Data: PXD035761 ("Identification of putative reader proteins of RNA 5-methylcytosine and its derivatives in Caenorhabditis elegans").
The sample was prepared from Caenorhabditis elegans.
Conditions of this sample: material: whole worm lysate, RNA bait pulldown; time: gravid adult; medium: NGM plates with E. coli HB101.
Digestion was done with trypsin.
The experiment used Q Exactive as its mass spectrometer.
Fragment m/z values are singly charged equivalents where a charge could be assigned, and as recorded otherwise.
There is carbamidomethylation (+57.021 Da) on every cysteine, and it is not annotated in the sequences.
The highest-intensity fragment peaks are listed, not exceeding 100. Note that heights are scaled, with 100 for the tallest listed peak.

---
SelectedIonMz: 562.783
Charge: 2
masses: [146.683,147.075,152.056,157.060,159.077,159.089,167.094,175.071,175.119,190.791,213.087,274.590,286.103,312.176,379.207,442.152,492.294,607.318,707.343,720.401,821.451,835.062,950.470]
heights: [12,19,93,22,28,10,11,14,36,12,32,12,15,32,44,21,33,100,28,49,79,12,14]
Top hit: SSETLDIGFR
Chance of being right: 99%
Competing matches: n/a
Mods: none; Elemental formula: C48H77N13O18; Monoisotopic mass: 1123.5510 Da; Cleavages seen: 7 of 9; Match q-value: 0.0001; Source protein: ATPase family protein 2 homolog (cdc-48.3, Q21222); Position in protein: 356-365; Measured neutral mass: 1123.551 Da; Order not fixed by the main ion series: G8-F9
Fragment annotation: 175.119: y1 | 379.207: y3 | 492.294: y4 | 607.318: y5 | 720.401: y6 | 821.451: y7 | 175.071: b2 | 157.060: b2-H2O | 286.103: b3-H2O | 147.075: a2